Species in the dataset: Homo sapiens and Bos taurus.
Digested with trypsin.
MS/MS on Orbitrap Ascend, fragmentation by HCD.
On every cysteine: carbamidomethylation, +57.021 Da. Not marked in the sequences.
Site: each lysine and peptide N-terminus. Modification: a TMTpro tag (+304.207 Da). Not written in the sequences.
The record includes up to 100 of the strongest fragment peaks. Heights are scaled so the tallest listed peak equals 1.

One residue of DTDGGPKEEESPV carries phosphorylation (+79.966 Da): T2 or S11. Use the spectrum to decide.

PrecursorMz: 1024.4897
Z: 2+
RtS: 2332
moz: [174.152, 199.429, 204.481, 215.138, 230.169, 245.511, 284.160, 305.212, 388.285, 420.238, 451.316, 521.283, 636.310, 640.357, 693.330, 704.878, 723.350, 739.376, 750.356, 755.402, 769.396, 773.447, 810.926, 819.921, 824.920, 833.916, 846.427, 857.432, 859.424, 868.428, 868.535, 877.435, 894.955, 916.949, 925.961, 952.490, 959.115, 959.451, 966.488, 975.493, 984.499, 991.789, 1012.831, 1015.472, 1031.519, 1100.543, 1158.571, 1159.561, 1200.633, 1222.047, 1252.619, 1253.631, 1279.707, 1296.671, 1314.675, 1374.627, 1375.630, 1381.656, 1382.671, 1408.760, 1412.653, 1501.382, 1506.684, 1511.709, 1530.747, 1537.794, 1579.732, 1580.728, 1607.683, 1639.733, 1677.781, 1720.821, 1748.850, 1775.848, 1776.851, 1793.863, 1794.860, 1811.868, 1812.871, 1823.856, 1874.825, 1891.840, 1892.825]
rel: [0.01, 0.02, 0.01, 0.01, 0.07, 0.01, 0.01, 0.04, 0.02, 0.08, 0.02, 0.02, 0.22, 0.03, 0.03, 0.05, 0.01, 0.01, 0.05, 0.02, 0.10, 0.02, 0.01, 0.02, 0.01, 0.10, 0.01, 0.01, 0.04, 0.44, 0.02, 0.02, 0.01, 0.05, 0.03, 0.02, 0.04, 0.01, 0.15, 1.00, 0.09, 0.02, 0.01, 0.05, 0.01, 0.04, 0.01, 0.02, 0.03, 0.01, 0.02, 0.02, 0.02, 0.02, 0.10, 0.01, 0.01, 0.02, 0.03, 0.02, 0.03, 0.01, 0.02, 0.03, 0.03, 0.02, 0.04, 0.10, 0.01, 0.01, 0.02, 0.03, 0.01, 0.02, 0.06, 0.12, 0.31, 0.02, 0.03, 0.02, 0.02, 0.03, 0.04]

The modification resides on S11; written in full, DTDGGPKEEES[+79.9663]PV. The ions b3 at 636.310, b9^2+ at 769.396 and b10^2+ at 833.916 fit S11 and not T2.

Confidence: confident
Marked peaks:
y2: 215.138
y3-H3PO4: 284.160
cleaved tag: 305.212
b1: 420.238
b2: 521.283
b3: 636.310
b7^2+: 640.357
b4: 693.330
b8^2+: 704.878
b5: 750.356
b9^2+: 769.396
b10-H2O^2+: 824.920
b10^2+: 833.916
b11-H3PO4^2+: 868.428
b12-H3PO4^2+: 916.949
precursor-H3PO4^2+: 975.493
precursor-H2O^2+: 1015.472
y8-H3PO4: 1200.633
b7: 1279.707
y10-H3PO4: 1314.675
b8: 1408.760
y10: 1412.653
y12-H3PO4: 1530.747
b9: 1537.794